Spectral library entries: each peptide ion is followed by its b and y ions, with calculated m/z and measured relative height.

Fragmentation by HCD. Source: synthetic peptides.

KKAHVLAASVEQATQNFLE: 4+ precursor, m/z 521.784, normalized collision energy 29
129.102=22 b2 2+|148.060=100 y1|261.145=22 y2
339.227=3 b6 2+|374.745=4 b7 2+|378.893=4 b11 3+
410.264=7 b8 2+|421.579=5 b12 3+|453.780=19 b9 2+
478.940=5 b14 3+|503.314=29 b10 2+|559.641=12 b16 3+
564.362=3 b5|567.835=37 b11 2+|608.664=7 b17 3+
631.864=22 b12 2+|667.383=22 b13 2+|717.907=15 b14 2+
781.936=19 b15 2+|838.958=37 b16 2+|906.552=3 b9
912.492=17 b17 2+

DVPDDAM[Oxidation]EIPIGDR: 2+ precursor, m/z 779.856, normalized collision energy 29
175.119=11 y1|215.103=4 b2|347.167=10 y3
460.251=2 y4|557.304=94 y5|670.388=15 y6
672.809=100 y12 2+|799.431=18 y7|889.324=1 b8
946.466=12 y8|1002.408=2 b9|1017.503=8 y9
1132.530=11 y10|1247.557=11 y11|1344.610=12 y12

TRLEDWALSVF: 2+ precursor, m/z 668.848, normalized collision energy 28
166.086=46 y1|258.156=2 b2|265.155=51 y2
352.187=7 y3|371.240=1 b3|401.198=11 b6 2+
436.717=30 b7 2+|465.271=3 y4|493.259=8 b8 2+
500.283=7 b4|536.775=13 b9 2+|615.310=24 b5
801.389=36 b6|872.426=100 b7|985.510=68 b8
1072.542=75 b9|1171.611=18 b10

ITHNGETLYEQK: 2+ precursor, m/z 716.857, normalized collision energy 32
147.113=25 y1|215.139=9 b2|275.171=32 y2
352.198=22 b3|404.214=15 y3|466.241=12 b4
567.277=29 y4|609.791=100 y10 2+|652.305=24 b6
660.315=36 y11 2+|680.361=8 y5|753.353=16 b7
781.409=15 y6|866.437=16 b8|910.452=7 y7
967.473=44 y8|1029.500=14 b9|1081.516=65 y9
1158.543=12 b10|1218.575=10 y10|1286.601=5 b11

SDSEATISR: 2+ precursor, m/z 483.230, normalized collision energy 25
175.119=26 y1|203.066=63 b2|262.151=24 y2
290.098=16 b3|375.235=13 y3|382.201=20 y7 2+
419.141=7 b4|476.283=59 y4|547.320=100 y5
676.362=36 y6|763.394=100 y7